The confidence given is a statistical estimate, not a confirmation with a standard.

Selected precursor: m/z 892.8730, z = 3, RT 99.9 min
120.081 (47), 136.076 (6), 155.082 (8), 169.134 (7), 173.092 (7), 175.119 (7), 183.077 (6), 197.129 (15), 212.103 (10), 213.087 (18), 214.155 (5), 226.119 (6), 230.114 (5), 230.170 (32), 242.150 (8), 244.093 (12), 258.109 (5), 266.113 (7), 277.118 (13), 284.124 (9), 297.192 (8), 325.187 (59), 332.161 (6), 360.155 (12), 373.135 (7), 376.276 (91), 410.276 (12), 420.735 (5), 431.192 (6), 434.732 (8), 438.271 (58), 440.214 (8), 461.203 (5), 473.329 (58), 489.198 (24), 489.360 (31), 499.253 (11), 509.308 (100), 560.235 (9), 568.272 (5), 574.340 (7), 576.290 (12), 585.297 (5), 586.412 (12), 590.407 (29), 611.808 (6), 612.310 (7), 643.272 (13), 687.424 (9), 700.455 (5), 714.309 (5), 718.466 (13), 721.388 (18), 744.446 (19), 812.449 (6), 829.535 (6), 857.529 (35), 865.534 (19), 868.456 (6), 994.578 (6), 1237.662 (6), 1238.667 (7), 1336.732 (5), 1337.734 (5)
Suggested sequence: (+229.16)-TSGVLGLPNLDQQALIQILPK(+229.16) 0.90
Calculated monoisotopic mass: 2675.5991 Da; Precursor mass error: -0.7 ppm; Bonds covered: 7 of 20; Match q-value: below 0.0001; From protein: Response regulator receiver domain protein (CheY-like) (Synpcc7942_0365, Q31RC2); Precursor neutral mass: 2675.597 Da; Order not fixed by the main ion series: T1-V4, P8-I18
Assigned peaks:
230.170: intact tag
325.187: int(LPN)
376.276: y1
438.271: int(LPNL)
440.214: int(PNLD)
473.329: y2
568.272: int(PNLDQ)
574.340: b4
586.412: y3
687.424: b5
744.446: b6
829.535: a7
857.529: b7

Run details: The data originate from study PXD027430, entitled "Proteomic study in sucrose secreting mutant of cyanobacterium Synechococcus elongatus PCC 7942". organism=Synechococcus elongatus PCC 7942 = FACHB-805. Sample conditions: strain: PCC 7942. The proteins had been digested by trypsin. Instrument of acquisition: Q Exactive HF.